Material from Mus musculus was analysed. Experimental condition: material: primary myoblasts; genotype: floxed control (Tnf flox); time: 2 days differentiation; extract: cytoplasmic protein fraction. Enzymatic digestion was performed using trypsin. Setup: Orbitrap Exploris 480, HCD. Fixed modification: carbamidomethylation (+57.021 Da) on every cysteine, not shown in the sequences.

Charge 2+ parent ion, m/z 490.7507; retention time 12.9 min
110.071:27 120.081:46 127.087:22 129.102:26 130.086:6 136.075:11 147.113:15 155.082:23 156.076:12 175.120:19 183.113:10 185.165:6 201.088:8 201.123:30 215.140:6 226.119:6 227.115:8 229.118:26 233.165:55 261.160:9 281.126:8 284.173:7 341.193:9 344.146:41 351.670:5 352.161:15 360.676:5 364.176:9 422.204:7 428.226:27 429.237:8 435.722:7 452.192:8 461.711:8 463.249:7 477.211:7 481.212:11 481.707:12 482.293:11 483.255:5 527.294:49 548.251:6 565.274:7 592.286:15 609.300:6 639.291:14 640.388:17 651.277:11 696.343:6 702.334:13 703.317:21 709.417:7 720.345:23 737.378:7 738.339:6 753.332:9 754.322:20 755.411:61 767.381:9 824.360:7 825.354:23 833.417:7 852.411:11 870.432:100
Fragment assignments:
156.08: y1
227.12: y2
364.18: y3
463.25: y4
592.29: y5
720.35: y6
360.68: y6 2+
261.16: b2
702.33: y6-H2O
703.32: y6-NH3
351.67: y6-H2O 2+
352.16: y6-NH3 2+
233.17: a2
110.07: Imm-H
120.08: Imm-F
Assignment: FIQEVHAH 0.99
Modified residues: none | Elemental formula: C45H65N13O12 | Theoretical neutral mass: 979.4876 Da | Error: -0.7 ppm | Share of listed intensity explained: 26% | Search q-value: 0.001 | Protein: Tyrosine-protein phosphatase non-receptor type 23 (Ptpn23, Q6PB44) | Position in protein: 1426-1433 | Precursor neutral mass: 979.487 Da | Specificity: one end was not made by the enzyme